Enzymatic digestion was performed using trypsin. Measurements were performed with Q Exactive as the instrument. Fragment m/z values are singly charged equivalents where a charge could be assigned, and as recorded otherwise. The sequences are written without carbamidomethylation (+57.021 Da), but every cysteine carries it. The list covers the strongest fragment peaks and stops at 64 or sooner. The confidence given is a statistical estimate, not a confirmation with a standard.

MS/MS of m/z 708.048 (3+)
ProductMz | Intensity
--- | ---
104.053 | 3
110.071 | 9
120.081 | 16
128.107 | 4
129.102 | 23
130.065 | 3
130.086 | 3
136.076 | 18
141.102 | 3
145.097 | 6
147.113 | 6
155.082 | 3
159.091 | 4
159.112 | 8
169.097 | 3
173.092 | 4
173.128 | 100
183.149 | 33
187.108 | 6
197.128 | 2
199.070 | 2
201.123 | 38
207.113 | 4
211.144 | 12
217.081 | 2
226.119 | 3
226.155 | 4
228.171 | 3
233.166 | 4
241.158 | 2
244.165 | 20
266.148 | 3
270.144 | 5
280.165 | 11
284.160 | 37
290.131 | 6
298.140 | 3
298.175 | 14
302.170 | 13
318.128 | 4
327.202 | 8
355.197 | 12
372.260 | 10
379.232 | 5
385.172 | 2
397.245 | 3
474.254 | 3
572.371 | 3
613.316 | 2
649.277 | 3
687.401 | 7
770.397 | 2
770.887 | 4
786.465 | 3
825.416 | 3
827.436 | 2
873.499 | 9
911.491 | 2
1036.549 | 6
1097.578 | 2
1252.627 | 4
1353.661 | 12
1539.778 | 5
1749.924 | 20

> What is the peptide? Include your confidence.
SLTAPISVTDTYSVDTVKPK, near certain, 99%

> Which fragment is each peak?
129.102: y_1-H2O | 130.086: y_1-NH3 | 136.076: imm(Y) | 141.102: internal AP-CO | 145.097: internal TA-CO | 147.113: y_1 | 155.082: internal TA-H2O | 159.112: internal SV-CO | 169.097: internal AP | 173.092: internal TA | 173.128: a_2 | 183.149: internal PI-CO | 187.108: internal SV | 199.070: internal TD-H2O | 201.123: b_2 | 211.144: internal PI | 217.081: internal TD | 226.155: y_2-H2O | 228.171: internal VK | 244.165: y_2 | 270.144: internal TAP | 280.165: internal PIS-H2O | 284.160: b_3-H2O | 298.175: internal PIS | 302.170: b_3 | 318.128: internal TDT | 355.197: b_4-H2O | 372.260: y_3 | 397.245: internal PISV | 572.371: y_5 | 613.316: internal PISVTD | 687.401: y_6 | 770.397: y_14(2+) | 786.465: y_7 | 873.499: y_8 | 1252.627: y_11 | 1539.778: y_14 | 1749.924: y_16

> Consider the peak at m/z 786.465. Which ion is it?
The ion at m/z 786.465 is y_7, corresponding to the last 7 residues (VDTVKPK), charge 1+.